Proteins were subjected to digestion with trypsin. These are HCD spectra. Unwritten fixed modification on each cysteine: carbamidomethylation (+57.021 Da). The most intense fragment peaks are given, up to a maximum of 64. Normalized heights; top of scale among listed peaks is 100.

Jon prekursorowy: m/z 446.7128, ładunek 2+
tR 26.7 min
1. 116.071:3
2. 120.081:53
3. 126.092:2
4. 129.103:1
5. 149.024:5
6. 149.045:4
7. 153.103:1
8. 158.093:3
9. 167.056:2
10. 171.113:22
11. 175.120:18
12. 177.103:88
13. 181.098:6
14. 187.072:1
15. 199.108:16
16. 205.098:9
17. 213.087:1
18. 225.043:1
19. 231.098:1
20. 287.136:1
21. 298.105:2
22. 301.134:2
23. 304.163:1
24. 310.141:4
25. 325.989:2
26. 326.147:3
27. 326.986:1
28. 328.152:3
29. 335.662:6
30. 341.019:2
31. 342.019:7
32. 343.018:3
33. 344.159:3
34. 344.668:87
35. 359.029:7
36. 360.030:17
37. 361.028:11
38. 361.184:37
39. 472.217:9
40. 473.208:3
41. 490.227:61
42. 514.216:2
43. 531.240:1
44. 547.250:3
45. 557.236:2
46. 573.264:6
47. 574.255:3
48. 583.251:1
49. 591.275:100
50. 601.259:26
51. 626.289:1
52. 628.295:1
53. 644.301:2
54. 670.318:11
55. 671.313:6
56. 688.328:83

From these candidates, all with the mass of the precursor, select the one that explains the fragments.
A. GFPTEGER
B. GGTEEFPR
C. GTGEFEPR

Candidate A.

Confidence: firm, 99%
Peak annotations:
* 120.08 = immonium F
* 158.09 = y1-NH3
* 171.11 = internal PT-CO
* 175.12 = y1
* 177.10 = a2
* 181.10 = internal PT-H2O
* 187.07 = internal EG
* 199.11 = internal PT
* 205.10 = b2
* 213.09 = internal TE-H2O
* 231.10 = internal TE
* 287.14 = y2-NH3
* 304.16 = y2
* 310.14 = internal PTE-H2O
* 328.15 = internal PTE
* 335.66 = y6-H2O++
* 344.16 = y3-NH3
* 344.67 = y6++
* 361.18 = y3
* 472.22 = y4-H2O
* 490.23 = y4
* 514.22 = internal PTEGE
* 573.26 = y5-H2O
* 591.28 = y5
* 670.32 = y6-H2O
* 688.33 = y6